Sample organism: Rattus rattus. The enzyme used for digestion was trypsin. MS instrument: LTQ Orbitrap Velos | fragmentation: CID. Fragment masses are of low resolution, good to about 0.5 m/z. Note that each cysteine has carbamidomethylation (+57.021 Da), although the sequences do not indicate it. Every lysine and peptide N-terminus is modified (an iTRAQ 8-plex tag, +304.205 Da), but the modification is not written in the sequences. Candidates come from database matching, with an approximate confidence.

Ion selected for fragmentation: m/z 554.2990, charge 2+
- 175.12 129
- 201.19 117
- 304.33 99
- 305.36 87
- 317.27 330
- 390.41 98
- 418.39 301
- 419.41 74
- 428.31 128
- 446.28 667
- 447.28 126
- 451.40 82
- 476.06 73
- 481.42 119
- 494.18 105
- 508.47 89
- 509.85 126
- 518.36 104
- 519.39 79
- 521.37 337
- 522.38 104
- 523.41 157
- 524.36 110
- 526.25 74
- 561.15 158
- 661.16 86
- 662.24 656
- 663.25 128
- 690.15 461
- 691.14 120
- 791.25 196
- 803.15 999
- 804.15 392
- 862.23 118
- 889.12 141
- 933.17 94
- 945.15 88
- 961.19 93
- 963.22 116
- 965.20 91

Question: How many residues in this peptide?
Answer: 7 residues long.

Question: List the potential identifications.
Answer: LEDEAAR
Certainty: almost certain

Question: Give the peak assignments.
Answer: [(175.12, "y1"), (317.27, "y3"), (418.39, "b1"), (419.41, "b1 M+1"), (446.28, "y4"), (447.28, "y4 M+1"), (561.15, "y5"), (662.24, "b3"), (663.25, "b3 M+1"), (690.15, "y6"), (691.14, "y6 M+1"), (791.25, "b4"), (862.23, "b5")]

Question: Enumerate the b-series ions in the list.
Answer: b1, b3, b4 and b5.

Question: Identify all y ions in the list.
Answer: y1, y3, y4, y5 and y6.

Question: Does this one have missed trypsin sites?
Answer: No missed cleavages.